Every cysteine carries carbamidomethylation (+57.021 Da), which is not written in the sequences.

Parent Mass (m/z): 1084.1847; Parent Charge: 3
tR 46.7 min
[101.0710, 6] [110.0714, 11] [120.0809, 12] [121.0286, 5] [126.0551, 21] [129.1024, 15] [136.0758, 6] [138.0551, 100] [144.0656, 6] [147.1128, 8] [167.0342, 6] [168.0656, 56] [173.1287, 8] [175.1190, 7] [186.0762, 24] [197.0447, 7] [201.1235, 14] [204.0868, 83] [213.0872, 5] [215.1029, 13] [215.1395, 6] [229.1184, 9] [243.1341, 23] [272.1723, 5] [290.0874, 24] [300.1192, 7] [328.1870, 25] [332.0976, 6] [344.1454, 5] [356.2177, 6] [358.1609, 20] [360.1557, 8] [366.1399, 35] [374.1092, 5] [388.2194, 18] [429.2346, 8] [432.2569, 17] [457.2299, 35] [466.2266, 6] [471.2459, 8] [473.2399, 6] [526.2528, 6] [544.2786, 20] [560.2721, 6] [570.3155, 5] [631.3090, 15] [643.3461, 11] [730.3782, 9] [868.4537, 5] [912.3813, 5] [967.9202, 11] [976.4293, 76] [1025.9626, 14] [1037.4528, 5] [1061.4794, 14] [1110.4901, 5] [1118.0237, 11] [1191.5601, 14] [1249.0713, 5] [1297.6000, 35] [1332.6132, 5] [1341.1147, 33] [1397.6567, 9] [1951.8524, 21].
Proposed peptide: VDLEISPDFLAVPVGGHENSHCICGN(deam)ERK
Confidence: 98%
Other contenders: -
Mods: deamidation on N26; Formula: C138H216N40O47S2; Calculated mass: 3249.5183 Da; Precursor mass error: +4.3 ppm; Bonds covered: 14 of 28; Protein match: Pregnancy zone protein (Pzp, Q61838); Protein positions: 838-866; Precursor neutral mass: 3249.532 Da
Fragment ions:
110.0714 → immonium H
120.0809 → immonium F
129.1024 → y1-H2O
147.1128 → y1
215.1029 → b2
300.1192 → int SPD
328.1870 → b3
356.2177 → int LEI
358.1609 → int DLE
360.1557 → int PDF
429.2346 → a4
432.2569 → y3
457.2299 → b4
471.2459 → int DLEI
473.2399 → int PDFL
544.2786 → int PDFLA
570.3155 → b5
643.3461 → int PDFLAV
967.9202 → y17-NH3^2
976.4293 → y17^2
1025.9626 → y18^2
1037.4528 → y8
1061.4794 → y19^2
1118.0237 → y20^2
1191.5601 → y21^2
1249.0713 → y22^2
1297.6000 → y23^2
1332.6132 → y24-NH3^2
1341.1147 → y24^2
1397.6567 → y25^2
1951.8524 → y17

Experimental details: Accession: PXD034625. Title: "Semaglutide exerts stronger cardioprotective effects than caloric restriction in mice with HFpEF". Organism(s): Mus musculus. Digest: trypsin. Method used for fragmentation: HCD.